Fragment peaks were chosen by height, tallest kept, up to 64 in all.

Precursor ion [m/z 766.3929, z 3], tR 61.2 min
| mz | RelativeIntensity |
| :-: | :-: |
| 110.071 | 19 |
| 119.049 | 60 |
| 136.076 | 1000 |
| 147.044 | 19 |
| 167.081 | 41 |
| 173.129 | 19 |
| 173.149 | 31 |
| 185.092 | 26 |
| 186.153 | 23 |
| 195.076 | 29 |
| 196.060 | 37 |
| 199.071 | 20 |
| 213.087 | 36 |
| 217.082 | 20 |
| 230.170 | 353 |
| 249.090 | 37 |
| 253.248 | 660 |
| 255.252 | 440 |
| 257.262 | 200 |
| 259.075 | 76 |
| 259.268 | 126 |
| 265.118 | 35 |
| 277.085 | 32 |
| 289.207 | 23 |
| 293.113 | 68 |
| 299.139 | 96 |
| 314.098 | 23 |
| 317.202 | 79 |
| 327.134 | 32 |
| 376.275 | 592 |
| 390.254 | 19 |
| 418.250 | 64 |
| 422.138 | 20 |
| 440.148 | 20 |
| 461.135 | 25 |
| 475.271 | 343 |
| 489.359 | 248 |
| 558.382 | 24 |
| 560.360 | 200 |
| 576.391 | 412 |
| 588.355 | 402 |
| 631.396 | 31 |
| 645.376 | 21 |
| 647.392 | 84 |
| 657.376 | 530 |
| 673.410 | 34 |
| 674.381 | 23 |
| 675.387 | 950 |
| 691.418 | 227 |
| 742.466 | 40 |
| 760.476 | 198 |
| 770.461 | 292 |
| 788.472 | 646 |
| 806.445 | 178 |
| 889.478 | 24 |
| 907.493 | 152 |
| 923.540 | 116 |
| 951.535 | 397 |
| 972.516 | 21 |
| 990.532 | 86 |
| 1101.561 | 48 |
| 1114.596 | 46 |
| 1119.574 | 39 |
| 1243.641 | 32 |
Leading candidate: [+229.1629]-STGISLYYEM[+15.9949]TDDSLK[+229.1629] (0.99)
Modified residues: a TMT 6/10/11-plex tag on the N-terminus, oxidation on M10 and a TMT 6/10/11-plex tag on K16 | Elemental formula: C95[13C]8H163N19[15N]2O35S | Calculated mass: 2296.1550 Da | Explained intensity: 80% | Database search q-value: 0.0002 | Residues whose order the peaks leave open: none
Ions assigned: 136.076: immonium Y, 199.071: int TD-H2O, 217.082: int TD, 230.170: tag ion, 249.090: int M[+15.9949]T, 259.075: int EM[+15.9949]-H2O, 265.118: int YE-CO, 277.085: int EM[+15.9949], 289.207: a1, 293.113: int YE, 299.139: int YY-CO, 317.202: b1, 327.134: int YY, 376.275: y1, 390.254: a2, 418.250: b2, 422.138: int YEM[+15.9949]-H2O, 440.148: int YEM[+15.9949], 475.271: b3, 489.359: y2, 558.382: y3-H2O, 560.360: a4, 576.391: y3, 588.355: b4, 647.392: a5, 657.376: b5-H2O, 673.410: y4-H2O, 675.387: b5, 691.418: y4, 760.476: a6, 770.461: b6-H2O, 788.472: b6, 806.445: y5, 889.478: y6-H2O, 907.493: y6, 923.540: a7, 951.535: b7, 990.532: y7-CH4SO, 1114.596: b8, 1119.574: y8-CH4SO, 1243.641: b9

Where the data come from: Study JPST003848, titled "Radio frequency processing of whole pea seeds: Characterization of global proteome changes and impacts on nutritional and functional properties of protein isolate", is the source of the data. Sample source (organism): Lathyrus oleraceus subsp. oleraceus. Experimental condition: material: seed protein isolate. The digestion used trypsin. The mass spectrometer used for acquisition was Q Exactive.